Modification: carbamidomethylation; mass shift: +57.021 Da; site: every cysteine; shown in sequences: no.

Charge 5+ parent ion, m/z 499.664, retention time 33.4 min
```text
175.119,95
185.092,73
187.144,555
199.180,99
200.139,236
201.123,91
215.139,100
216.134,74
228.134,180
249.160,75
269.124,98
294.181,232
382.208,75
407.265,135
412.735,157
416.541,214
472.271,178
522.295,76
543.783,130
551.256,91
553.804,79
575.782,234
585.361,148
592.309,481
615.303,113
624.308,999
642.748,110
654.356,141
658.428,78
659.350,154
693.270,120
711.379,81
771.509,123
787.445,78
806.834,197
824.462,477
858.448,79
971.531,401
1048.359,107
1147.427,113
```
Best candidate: LGSKPGNIGFYLPSM[+15.9949]EKHDLFK
Probability: 0.90
Mods: oxidation on M15
Intensity explained: 65%
From protein: Uncharacterized conserved protein UCP033563 (Cthe_3196, A3DKB2)
Location: 399-420
Taxon: Acetivibrio thermocellus
Annotated peaks: y10²⁺ 624.308, y10-CH4SO²⁺ 592.309, b9 824.462, b10 971.531, NI-CO internal 200.139, y9²⁺ 575.782, y2 294.181, y10³⁺ 416.541, NI internal 228.134, b9²⁺ 412.735, y5 659.350, b7 654.356, y3 407.265, y9-CH4SO²⁺ 543.783, y10-H2O²⁺ 615.303, PGN internal 269.124, y6 787.445, y4 522.295, PGNI internal 382.208, SK internal 216.134, PS internal 185.092

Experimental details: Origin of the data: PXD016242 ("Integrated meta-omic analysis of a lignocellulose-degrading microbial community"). The enzyme used for digestion was trypsin. MS/MS on Q Exactive, fragmentation by HCD.